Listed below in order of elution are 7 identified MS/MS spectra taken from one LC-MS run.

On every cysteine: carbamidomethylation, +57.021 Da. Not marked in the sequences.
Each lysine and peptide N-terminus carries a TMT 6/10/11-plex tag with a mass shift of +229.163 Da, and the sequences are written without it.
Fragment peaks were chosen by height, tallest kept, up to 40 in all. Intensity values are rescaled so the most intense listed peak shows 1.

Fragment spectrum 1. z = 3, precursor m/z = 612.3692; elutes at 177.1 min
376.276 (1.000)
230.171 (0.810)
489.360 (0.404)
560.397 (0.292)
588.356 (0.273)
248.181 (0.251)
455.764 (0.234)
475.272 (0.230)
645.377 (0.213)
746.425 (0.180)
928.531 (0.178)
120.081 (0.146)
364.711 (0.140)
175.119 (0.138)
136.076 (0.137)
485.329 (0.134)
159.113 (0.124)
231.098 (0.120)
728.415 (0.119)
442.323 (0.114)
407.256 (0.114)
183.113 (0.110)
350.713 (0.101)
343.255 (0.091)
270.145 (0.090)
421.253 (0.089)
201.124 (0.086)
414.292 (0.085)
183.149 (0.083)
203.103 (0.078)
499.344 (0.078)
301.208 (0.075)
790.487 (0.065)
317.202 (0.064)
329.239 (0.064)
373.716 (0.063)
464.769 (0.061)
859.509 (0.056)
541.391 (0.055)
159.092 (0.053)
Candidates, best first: {"SSALGTLSVTEALK": 0.99}
Modified residues: only the fixed ones; Formula: C75[13C]8H145N17[15N]2O26; Theoretical neutral mass: 1834.0817 Da; Error: +2.2 ppm; Precursor neutral mass: 1834.086 Da; Order taken from the database: S2-A3, S8-V9, T10-E11
Peak assignments:
376.276 (1.000) "y1"
230.171 (0.810) "whole tag"
489.360 (0.404) "y2"
560.397 (0.292) "y3"
588.356 (0.273) "b4"
248.181 (0.251) "none"
455.764 (0.234) "none"
475.272 (0.230) "b3"
645.377 (0.213) "b5"
746.425 (0.180) "b6"
928.531 (0.178) "b8-18"
120.081 (0.146) "none"
364.711 (0.140) "none"
175.119 (0.138) "none"
136.076 (0.137) "none"
485.329 (0.134) "none"
159.113 (0.124) "none"
231.098 (0.120) "internal-TE"
728.415 (0.119) "b6-18"
442.323 (0.114) "none"
407.256 (0.114) "none"
183.113 (0.110) "internal-LS-18"
350.713 (0.101) "none"
343.255 (0.091) "none"
270.145 (0.090) "none"
421.253 (0.089) "none"
201.124 (0.086) "internal-LS"
414.292 (0.085) "none"
183.149 (0.083) "none"
203.103 (0.078) "internal-TE-28"
499.344 (0.078) "none"
301.208 (0.075) "none"
790.487 (0.065) "y5"
317.202 (0.064) "b1"
329.239 (0.064) "none"
373.716 (0.063) "none"
464.769 (0.061) "none"
859.509 (0.056) "b7"
541.391 (0.055) "none"
159.092 (0.053) "none"

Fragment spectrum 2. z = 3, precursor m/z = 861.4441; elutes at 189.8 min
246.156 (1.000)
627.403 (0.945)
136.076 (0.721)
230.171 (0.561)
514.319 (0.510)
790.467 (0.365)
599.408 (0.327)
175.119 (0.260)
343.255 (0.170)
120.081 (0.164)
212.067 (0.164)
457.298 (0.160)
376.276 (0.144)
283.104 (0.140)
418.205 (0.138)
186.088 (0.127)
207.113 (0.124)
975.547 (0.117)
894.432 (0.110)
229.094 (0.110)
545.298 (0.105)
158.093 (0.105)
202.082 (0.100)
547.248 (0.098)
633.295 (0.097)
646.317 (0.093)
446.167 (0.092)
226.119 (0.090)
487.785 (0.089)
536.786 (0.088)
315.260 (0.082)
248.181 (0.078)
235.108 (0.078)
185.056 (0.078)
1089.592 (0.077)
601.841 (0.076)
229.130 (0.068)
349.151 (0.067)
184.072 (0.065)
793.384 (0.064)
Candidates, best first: {"LNGIYANNLANSDVTFVEGDAR": 0.99}
Modified residues: only the fixed ones; Formula: C109[13C]4H177N30[15N]O38; Theoretical neutral mass: 2581.2975 Da; Error: +5.0 ppm; Precursor neutral mass: 2581.310 Da; Order taken from the database: A6-N7, L9-V14, G19-D20
Peak assignments:
246.156 (1.000) "y2"
627.403 (0.945) "b4"
136.076 (0.721) "imm Y"
230.171 (0.561) "whole tag"
514.319 (0.510) "b3"
790.467 (0.365) "b5"
599.408 (0.327) "a4"
175.119 (0.260) "y1"
343.255 (0.170) "b1"
120.081 (0.164) "imm F"
212.067 (0.164) "none"
457.298 (0.160) "b2"
376.276 (0.144) "none"
283.104 (0.140) "none"
418.205 (0.138) "y4"
186.088 (0.127) "internal-AN"
207.113 (0.124) "internal-YA-28"
975.547 (0.117) "b7"
894.432 (0.110) "y8"
229.094 (0.110) "internal-NN"
545.298 (0.105) "none"
158.093 (0.105) "y1-17"
202.082 (0.100) "internal-NS"
547.248 (0.098) "y5"
633.295 (0.097) "none"
646.317 (0.093) "y6"
446.167 (0.092) "none"
226.119 (0.090) "none"
487.785 (0.089) "none"
536.786 (0.088) "none"
315.260 (0.082) "a1"
248.181 (0.078) "none"
235.108 (0.078) "internal-YA"
185.056 (0.078) "none"
1089.592 (0.077) "b8"
601.841 (0.076) "none"
229.130 (0.068) "y2-17"
349.151 (0.067) "internal-YAN"
184.072 (0.065) "internal-NS-18"
793.384 (0.064) "y7"

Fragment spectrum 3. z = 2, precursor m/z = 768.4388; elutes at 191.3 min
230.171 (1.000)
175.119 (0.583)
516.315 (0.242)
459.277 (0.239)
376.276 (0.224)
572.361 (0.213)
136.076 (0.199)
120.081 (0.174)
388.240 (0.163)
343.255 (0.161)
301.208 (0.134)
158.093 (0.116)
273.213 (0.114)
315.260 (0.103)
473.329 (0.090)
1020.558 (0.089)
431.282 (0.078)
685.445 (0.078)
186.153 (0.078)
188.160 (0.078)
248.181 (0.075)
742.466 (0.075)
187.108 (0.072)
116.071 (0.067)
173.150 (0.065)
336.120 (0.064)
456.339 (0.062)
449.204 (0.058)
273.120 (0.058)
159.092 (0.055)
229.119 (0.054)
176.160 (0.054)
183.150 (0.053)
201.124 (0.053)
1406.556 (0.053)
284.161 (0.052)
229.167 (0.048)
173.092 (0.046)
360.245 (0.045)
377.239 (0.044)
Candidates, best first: {"ASAILGYDLLDR": 0.99}
Modified residues: only the fixed ones; Formula: C66[13C]4H115N16[15N]O21; Theoretical neutral mass: 1534.8558 Da; Error: +4.7 ppm; Precursor neutral mass: 1534.863 Da; Order taken from the database: Y7-D8, L9-D11
Peak assignments:
230.171 (1.000) "whole tag"
175.119 (0.583) "y1"
516.315 (0.242) "y4"
459.277 (0.239) "b3"
376.276 (0.224) "none"
572.361 (0.213) "b4"
136.076 (0.199) "imm Y"
120.081 (0.174) "none"
388.240 (0.163) "b2"
343.255 (0.161) "none"
301.208 (0.134) "b1"
158.093 (0.116) "y1-17"
273.213 (0.114) "a1"
315.260 (0.103) "none"
473.329 (0.090) "none"
1020.558 (0.089) "b8"
431.282 (0.078) "a3"
685.445 (0.078) "b5"
186.153 (0.078) "none"
188.160 (0.078) "none"
248.181 (0.075) "none"
742.466 (0.075) "b6"
187.108 (0.072) "none"
116.071 (0.067) "none"
173.150 (0.065) "none"
336.120 (0.064) "internal-GYD"
456.339 (0.062) "none"
449.204 (0.058) "internal-LGYD"
273.120 (0.058) "y2-17"
159.092 (0.055) "none"
229.119 (0.054) "internal-DL"
176.160 (0.054) "none"
183.150 (0.053) "none"
201.124 (0.053) "internal-DL-28"
1406.556 (0.053) "none"
284.161 (0.052) "none"
229.167 (0.048) "none"
173.092 (0.046) "none"
360.245 (0.045) "a2"
377.239 (0.044) "none"

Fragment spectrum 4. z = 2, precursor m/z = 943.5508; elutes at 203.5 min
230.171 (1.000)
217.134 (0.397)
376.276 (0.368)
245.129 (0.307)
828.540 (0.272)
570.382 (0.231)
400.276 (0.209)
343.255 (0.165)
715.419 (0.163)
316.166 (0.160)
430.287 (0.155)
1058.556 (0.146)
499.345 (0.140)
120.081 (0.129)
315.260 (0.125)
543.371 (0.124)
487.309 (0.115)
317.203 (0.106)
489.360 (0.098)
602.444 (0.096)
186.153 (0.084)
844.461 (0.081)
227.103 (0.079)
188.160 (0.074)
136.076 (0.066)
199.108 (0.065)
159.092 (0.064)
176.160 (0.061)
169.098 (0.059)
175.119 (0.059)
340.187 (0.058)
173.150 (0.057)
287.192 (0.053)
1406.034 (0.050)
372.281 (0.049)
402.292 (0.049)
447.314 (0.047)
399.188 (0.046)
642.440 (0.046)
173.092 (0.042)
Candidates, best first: {"LGSLDEVDPELLK": 0.99}
Modified residues: only the fixed ones; Formula: C79[13C]8H146N16[15N]2O27; Theoretical neutral mass: 1885.0814 Da; Error: +3.0 ppm; Precursor neutral mass: 1885.087 Da; Order taken from the database: L4-D5, V7-D8, P9-E10
Peak assignments:
230.171 (1.000) "whole tag"
217.134 (0.397) "none"
376.276 (0.368) "y1"
245.129 (0.307) "none"
828.540 (0.272) "y5"
570.382 (0.231) "none"
400.276 (0.209) "b2"
343.255 (0.165) "b1"
715.419 (0.163) "b5"
316.166 (0.160) "none"
430.287 (0.155) "none"
1058.556 (0.146) "b8"
499.345 (0.140) "none"
120.081 (0.129) "none"
315.260 (0.125) "a1"
543.371 (0.124) "none"
487.309 (0.115) "b3"
317.203 (0.106) "none"
489.360 (0.098) "y2"
602.444 (0.096) "y3"
186.153 (0.084) "none"
844.461 (0.081) "b6"
227.103 (0.079) "none"
188.160 (0.074) "none"
136.076 (0.066) "none"
199.108 (0.065) "none"
159.092 (0.064) "none"
176.160 (0.061) "none"
169.098 (0.059) "none"
175.119 (0.059) "none"
340.187 (0.058) "internal-PEL"
173.150 (0.057) "none"
287.192 (0.053) "none"
1406.034 (0.050) "none"
372.281 (0.049) "a2"
402.292 (0.049) "none"
447.314 (0.047) "none"
399.188 (0.046) "none"
642.440 (0.046) "none"
173.092 (0.042) "none"

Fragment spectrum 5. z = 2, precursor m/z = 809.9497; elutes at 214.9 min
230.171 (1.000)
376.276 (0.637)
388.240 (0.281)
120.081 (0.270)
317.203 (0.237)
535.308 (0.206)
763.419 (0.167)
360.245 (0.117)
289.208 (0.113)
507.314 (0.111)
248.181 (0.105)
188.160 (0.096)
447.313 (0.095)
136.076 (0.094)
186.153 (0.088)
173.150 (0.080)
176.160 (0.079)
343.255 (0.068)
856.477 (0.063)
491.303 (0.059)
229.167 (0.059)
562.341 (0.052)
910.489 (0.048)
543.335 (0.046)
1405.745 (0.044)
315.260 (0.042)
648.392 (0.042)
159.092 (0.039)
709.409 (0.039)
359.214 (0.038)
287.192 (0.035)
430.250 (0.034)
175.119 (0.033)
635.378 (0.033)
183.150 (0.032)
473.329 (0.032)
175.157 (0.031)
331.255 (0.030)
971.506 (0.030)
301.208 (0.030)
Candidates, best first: {"SAFIDFFADK": 0.99}
Modified residues: only the fixed ones; Formula: C72[13C]8H117N13[15N]2O20; Theoretical neutral mass: 1617.8808 Da; Error: +2.5 ppm; Precursor neutral mass: 1617.885 Da; Order taken from the database: none
Peak assignments:
230.171 (1.000) "whole tag"
376.276 (0.637) "y1"
388.240 (0.281) "b2"
120.081 (0.270) "imm F"
317.203 (0.237) "b1"
535.308 (0.206) "b3"
763.419 (0.167) "b5"
360.245 (0.117) "a2"
289.208 (0.113) "a1"
507.314 (0.111) "a3"
248.181 (0.105) "none"
188.160 (0.096) "none"
447.313 (0.095) "none"
136.076 (0.094) "none"
186.153 (0.088) "none"
173.150 (0.080) "none"
176.160 (0.079) "none"
343.255 (0.068) "none"
856.477 (0.063) "y5"
491.303 (0.059) "y2"
229.167 (0.059) "none"
562.341 (0.052) "y3"
910.489 (0.048) "b6"
543.335 (0.046) "none"
1405.745 (0.044) "none"
315.260 (0.042) "none"
648.392 (0.042) "b4"
159.092 (0.039) "none"
709.409 (0.039) "y4"
359.214 (0.038) "none"
287.192 (0.035) "none"
430.250 (0.034) "none"
175.119 (0.033) "none"
635.378 (0.033) "none"
183.150 (0.032) "none"
473.329 (0.032) "none"
175.157 (0.031) "none"
331.255 (0.030) "none"
971.506 (0.030) "y6"
301.208 (0.030) "none"

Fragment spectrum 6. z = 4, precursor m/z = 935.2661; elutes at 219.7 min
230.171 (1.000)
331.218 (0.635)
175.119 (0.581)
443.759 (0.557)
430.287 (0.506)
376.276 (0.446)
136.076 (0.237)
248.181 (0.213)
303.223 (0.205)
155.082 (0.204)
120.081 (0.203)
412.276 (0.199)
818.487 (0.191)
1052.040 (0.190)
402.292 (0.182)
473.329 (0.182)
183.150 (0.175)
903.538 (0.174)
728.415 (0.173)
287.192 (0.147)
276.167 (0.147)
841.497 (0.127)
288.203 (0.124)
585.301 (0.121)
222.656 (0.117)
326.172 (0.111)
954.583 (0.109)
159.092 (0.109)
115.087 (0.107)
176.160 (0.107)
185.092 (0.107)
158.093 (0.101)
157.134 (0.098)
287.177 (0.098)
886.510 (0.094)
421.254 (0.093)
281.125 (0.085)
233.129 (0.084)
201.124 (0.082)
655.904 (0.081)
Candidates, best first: {"TVPSNILLSRPLDLGPYSPGLSETDALEELRR": 0.90}
Modified residues: only the fixed ones; Formula: C162[13C]4H274N43[15N]O53; Theoretical neutral mass: 3737.0202 Da; Error: +4.0 ppm; Species: Emiliania huxleyi; Precursor neutral mass: 3737.035 Da; Order taken from the database: P3-N5, L8-R10, P11-D13, L14-G15, P16-D25, A26-E28, L30-R31
Peak assignments:
230.171 (1.000) "whole tag"
331.218 (0.635) "b1"
175.119 (0.581) "y1"
443.759 (0.557) "y7(2+)"
430.287 (0.506) "b2"
376.276 (0.446) "none"
136.076 (0.237) "imm Y"
248.181 (0.213) "none"
303.223 (0.205) "a1"
155.082 (0.204) "internal-GP"
120.081 (0.203) "none"
412.276 (0.199) "b2-18"
818.487 (0.191) "b13(2+)"
1052.040 (0.190) "y19(2+)"
402.292 (0.182) "a2"
473.329 (0.182) "none"
183.150 (0.175) "none"
903.538 (0.174) "b15(2+)"
728.415 (0.173) "b5"
287.192 (0.147) "none"
276.167 (0.147) "none"
841.497 (0.127) "b6"
288.203 (0.124) "none"
585.301 (0.121) "none"
222.656 (0.117) "y3(2+)"
326.172 (0.111) "internal-PLD"
954.583 (0.109) "b7"
159.092 (0.109) "none"
115.087 (0.107) "none"
176.160 (0.107) "none"
185.092 (0.107) "internal-PS"
158.093 (0.101) "y1-17"
157.134 (0.098) "none"
287.177 (0.098) "y4(2+)"
886.510 (0.094) "y7"
421.254 (0.093) "none"
281.125 (0.085) "none"
233.129 (0.084) "none"
201.124 (0.082) "internal-LS"
655.904 (0.081) "b10(2+)"

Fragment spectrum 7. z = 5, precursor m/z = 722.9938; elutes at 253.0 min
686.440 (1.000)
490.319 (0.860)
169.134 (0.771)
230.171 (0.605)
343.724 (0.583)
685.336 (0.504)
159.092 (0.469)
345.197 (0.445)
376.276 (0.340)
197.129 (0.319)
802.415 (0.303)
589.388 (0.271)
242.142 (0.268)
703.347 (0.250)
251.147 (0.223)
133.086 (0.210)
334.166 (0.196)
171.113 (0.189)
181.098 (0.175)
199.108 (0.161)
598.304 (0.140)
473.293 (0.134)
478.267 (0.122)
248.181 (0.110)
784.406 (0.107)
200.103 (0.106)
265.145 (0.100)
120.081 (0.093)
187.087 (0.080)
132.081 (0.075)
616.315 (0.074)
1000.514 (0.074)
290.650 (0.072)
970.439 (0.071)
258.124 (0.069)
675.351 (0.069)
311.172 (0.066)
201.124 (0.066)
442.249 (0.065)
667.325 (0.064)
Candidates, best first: {"DPSSSVPTPTVTEEDIAQIVAAWTSIPVNK": 0.90}
Modified residues: only the fixed ones; Formula: C155[13C]8H262N36[15N]2O53; Theoretical neutral mass: 3609.9184 Da; Error: +3.9 ppm; Precursor neutral mass: 3609.933 Da; Order taken from the database: P7-T8, P9-I26
Peak assignments:
686.440 (1.000) "y4"
490.319 (0.860) "y2"
169.134 (0.771) "internal-VP-28"
230.171 (0.605) "whole tag"
343.724 (0.583) "y4(2+)"
685.336 (0.504) "b5-18"
159.092 (0.469) "imm W"
345.197 (0.445) "b1"
376.276 (0.340) "y1"
197.129 (0.319) "internal-VP"
802.415 (0.303) "b6"
589.388 (0.271) "y3"
242.142 (0.268) "none"
703.347 (0.250) "b5"
251.147 (0.223) "none"
133.086 (0.210) "none"
334.166 (0.196) "none"
171.113 (0.189) "internal-VA"
181.098 (0.175) "internal-PT-18"
199.108 (0.161) "internal-PT"
598.304 (0.140) "b4-18"
473.293 (0.134) "y2-17"
478.267 (0.122) "none"
248.181 (0.110) "none"
784.406 (0.107) "b6-18"
200.103 (0.106) "internal-AQ"
265.145 (0.100) "none"
120.081 (0.093) "none"
187.087 (0.080) "none"
132.081 (0.075) "none"
616.315 (0.074) "b4"
1000.514 (0.074) "b8"
290.650 (0.072) "none"
970.439 (0.071) "none"
258.124 (0.069) "internal-AW"
675.351 (0.069) "a5"
311.172 (0.066) "internal-PVN"
201.124 (0.066) "internal-TV"
442.249 (0.065) "b2"
667.325 (0.064) "none"

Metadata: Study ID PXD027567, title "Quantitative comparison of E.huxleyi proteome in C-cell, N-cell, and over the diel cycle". This one is from Emiliania huxleyi. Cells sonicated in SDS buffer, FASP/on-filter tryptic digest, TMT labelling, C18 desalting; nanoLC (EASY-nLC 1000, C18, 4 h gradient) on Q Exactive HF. The sample was digested using trypsin. The spectra come from Q Exactive HF, and fragmentation was by HCD.